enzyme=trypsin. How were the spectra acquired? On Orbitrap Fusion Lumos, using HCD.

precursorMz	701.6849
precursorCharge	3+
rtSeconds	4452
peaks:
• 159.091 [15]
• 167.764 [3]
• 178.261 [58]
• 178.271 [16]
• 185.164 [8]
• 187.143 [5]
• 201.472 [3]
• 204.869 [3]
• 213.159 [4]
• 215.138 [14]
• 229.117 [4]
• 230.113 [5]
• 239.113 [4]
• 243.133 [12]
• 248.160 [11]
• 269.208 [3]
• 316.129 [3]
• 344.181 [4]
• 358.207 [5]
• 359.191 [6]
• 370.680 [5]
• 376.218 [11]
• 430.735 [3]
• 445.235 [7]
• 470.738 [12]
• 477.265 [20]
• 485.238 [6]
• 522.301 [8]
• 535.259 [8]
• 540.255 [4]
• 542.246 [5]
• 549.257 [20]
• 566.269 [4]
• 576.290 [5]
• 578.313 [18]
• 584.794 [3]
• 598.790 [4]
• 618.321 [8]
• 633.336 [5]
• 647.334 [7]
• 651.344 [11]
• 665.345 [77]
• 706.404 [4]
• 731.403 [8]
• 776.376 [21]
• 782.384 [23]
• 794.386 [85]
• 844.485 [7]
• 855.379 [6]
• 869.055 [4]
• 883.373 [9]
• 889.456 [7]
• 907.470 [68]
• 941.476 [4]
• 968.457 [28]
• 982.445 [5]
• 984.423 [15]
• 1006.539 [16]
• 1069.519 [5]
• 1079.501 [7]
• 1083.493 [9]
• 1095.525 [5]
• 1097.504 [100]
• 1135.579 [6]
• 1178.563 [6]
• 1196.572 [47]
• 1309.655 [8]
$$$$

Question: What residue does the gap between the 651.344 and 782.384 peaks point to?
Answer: Measured gap 131.040 versus residue mass 131.040: a match to methionine (M).

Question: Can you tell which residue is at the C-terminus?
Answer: The residue is lysine (K).

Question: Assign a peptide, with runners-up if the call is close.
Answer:
- LTGLHEMWEVLESTTQTK, secure, 99%

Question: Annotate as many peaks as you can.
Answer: imm. W at 159.091; VL-CO internal at 185.164; a2 at 187.143; VL internal at 213.159; b2 at 215.138; EV internal at 229.117; TQ internal at 230.113; LE internal at 243.133; y2 at 248.160; WE internal at 316.129; y3-H2O at 358.207; y3-NH3 at 359.191; y3 at 376.218; y8-H2O(2+) at 445.235; y4 at 477.265; b5 at 522.301; b9-H2O(2+) at 540.255; b9(2+) at 549.257; y5 at 578.313; b10(2+) at 598.790; b6-H2O at 633.336; y6-H2O at 647.334; b6 at 651.344; y6 at 665.345; y7-H2O at 776.376; b7 at 782.384; y7 at 794.386; y8-H2O at 889.456; y8 at 907.470; b8 at 968.457; y9 at 1006.539; b9-H2O at 1079.501; b9 at 1097.504; y10 at 1135.579; b10-H2O at 1178.563; b10 at 1196.572; b11 at 1309.655

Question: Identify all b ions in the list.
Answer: b2, b5, b6, b7, b8, b9, b10 and b11.

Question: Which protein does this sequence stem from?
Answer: Spectrin beta chain (SPTBN1, A0A2I3M122, Papio anubis), residues 1355 to 1372.

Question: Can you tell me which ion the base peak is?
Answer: m/z 1097.504 represents b9, namely the first 9 residues (LTGLHEMWE), charge 1+.

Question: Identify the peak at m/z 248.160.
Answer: The ion observed at m/z 248.160 is y2. It represents the last 2 residues (TK), charge 1+.